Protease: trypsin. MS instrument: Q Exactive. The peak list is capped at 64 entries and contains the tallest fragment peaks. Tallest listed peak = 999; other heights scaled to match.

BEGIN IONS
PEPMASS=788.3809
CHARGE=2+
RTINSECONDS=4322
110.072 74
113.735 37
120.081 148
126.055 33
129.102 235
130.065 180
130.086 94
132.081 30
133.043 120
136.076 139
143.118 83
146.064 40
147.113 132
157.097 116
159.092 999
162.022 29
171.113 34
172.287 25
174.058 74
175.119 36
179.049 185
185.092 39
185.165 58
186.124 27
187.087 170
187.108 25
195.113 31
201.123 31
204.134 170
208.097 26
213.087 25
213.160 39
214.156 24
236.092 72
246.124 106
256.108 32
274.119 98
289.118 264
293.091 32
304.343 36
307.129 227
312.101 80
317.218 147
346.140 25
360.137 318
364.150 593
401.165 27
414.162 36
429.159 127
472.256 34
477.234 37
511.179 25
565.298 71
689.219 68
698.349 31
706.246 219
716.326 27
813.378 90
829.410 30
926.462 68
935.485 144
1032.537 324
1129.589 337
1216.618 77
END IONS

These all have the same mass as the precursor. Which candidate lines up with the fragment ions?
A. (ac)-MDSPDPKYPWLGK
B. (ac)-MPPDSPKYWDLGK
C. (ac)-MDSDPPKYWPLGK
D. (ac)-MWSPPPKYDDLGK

Final answer: D, (ac)-MWSPPPKYDDLGK.

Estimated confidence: almost certain
Peak assignments: y1-H2O (129.102) | y1-NH3 (130.086) | immonium Y (136.076) | int LG-CO (143.118) | a1 (146.064) | y1 (147.113) | int SP-CO (157.097) | immonium W (159.092) | int LG (171.113) | b1 (174.058) | int SP (185.092) | y2-H2O (186.124) | y2-NH3 (187.108) | int PP (195.113) | y2 (204.134) | int WS-CO (246.124) | int WS-H2O (256.108) | int WS (274.119) | y3 (317.218) | b2 (360.137) | int DDLG (401.165) | b3-H2O (429.159) | y10^2 (565.298) | int PPPKYD (698.349) | int PPKYDD (716.326) | y8 (935.485) | y9 (1032.537) | y10 (1129.589) | y11 (1216.618)